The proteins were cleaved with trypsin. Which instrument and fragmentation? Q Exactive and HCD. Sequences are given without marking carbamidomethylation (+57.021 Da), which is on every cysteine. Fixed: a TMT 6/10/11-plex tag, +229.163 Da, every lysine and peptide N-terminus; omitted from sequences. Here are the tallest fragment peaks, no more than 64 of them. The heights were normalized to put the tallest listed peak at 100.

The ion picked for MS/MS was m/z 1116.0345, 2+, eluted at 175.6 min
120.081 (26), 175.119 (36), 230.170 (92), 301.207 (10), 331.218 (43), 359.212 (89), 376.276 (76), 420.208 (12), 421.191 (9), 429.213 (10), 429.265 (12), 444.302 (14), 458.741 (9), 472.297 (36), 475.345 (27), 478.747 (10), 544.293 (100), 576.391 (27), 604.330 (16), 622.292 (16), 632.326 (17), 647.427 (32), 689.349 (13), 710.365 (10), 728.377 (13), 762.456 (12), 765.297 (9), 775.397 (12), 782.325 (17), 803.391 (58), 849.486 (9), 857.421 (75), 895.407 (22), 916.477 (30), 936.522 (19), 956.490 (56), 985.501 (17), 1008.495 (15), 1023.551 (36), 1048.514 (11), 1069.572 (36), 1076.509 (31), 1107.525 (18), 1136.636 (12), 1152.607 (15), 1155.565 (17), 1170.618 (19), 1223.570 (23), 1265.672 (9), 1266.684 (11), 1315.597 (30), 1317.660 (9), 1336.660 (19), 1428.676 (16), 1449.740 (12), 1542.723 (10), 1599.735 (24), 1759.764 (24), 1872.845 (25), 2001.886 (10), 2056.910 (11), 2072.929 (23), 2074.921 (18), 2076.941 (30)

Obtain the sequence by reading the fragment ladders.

The precursor at m/z 1116.0345 with charge 2+ has a neutral mass of 2230.054 Da.

Stepping through the y ions from the C-terminus, beginning from water plus a proton (19.018):
y1 175.119: +156.101 = R
y 622.292: +447.173 = a gap (residues unknown)
y 782.325: +160.033 = C(+57.02)
y 895.407: +113.082 = L/I
y 1008.495: +113.088 = L/I
y 1155.565: +147.070 = F
y 1315.597: +160.032 = C(+57.02)
y 1428.676: +113.079 = L/I
y 1542.723: +114.047 = N
y 1599.735: +57.012 = G
y 1759.764: +160.029 = C(+57.02)
y 1872.845: +113.081 = L/I
Subtracting the last y ion from MH+: 358.22 = E with the terminal +229.16

From a start of one proton (1.007), the b ions read from the N-terminal end:
b1 359.212: +358.205 = E with the terminal +229.16
b2 472.297: +113.085 = L/I
b3 632.326: +160.029 = C(+57.02)
b4 689.349: +57.023 = G
b5 803.391: +114.042 = N
b6 916.477: +113.086 = L/I
b7 1076.509: +160.032 = C(+57.02)
b8 1223.570: +147.061 = F
b9 1336.660: +113.090 = L/I
b10 1449.740: +113.080 = L/I

Putting the steps together: ELCGNLCFLLC[447.173 Da]R. This is not a full sequence. L = Leu or Ile.

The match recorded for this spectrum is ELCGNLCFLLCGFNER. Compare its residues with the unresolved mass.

- GFNE: calculated 447.175, observed 447.173
Calculated mass 2230.054 Da; observed 2230.054 Da.

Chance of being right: 0.99
Fragment assignments: 120.081 is Imm-F, 175.119 is y1, 230.170 is cleaved tag, 331.218 is a1, 359.212 is b1, 421.191 is int LCF, 444.302 is a2, 472.297 is b2, 604.330 is a3, 622.292 is y5, 632.326 is b3, 689.349 is b4, 765.297 is y6-NH3, 775.397 is a5, 782.325 is y6, 803.391 is b5, 895.407 is y7, 916.477 is b6, 1008.495 is y8, 1048.514 is a7, 1076.509 is b7, 1107.525 is parent-NH3++, 1155.565 is y9, 1223.570 is b8, 1315.597 is y10, 1336.660 is b9, 1428.676 is y11, 1449.740 is b10, 1542.723 is y12, 1599.735 is y13, 1759.764 is y14, 1872.845 is y15